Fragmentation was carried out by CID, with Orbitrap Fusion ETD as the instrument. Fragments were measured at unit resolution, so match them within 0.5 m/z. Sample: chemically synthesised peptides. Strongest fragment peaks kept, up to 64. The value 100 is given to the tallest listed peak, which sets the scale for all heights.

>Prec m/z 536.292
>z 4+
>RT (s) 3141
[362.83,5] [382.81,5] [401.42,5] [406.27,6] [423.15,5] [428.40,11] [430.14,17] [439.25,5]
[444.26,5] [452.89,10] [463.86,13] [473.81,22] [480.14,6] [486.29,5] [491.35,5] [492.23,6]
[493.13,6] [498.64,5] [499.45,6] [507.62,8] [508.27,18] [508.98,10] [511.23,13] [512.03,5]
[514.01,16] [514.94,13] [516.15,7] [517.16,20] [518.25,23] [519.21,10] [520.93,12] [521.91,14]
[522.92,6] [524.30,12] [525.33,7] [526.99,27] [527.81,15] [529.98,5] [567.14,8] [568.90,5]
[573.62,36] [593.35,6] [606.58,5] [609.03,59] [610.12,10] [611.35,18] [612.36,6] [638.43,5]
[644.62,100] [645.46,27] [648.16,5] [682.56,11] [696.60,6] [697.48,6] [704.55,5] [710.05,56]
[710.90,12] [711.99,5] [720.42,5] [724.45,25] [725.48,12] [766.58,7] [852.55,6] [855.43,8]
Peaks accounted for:
444.26,y4
452.89,y8²⁺
573.62,y10²⁺ +IQ
609.03,y11²⁺ +A
644.62,y12²⁺ +A
430.14,y12³⁺
710.05,y13²⁺ +M
473.81,y13³⁺
766.58,y14²⁺ +L
852.55,y16²⁺ +TA
682.56,y19³⁺ +LDI
439.25,b4
611.35,b6 +TA
724.45,b7 +L
855.43,b8 +M
593.35,b6-H2O
612.36,b6 isotope
725.48,b7 isotope
Best hit: PLDITALMAAIQHGHEAVVR, firm, 99%
Molecular formula: C94H156N28O27S
Matched intensity: 48%
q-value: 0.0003
Residues whose order the peaks leave open: L2-I4, T5-A6, I11-Q12, H13-E16, A17-R20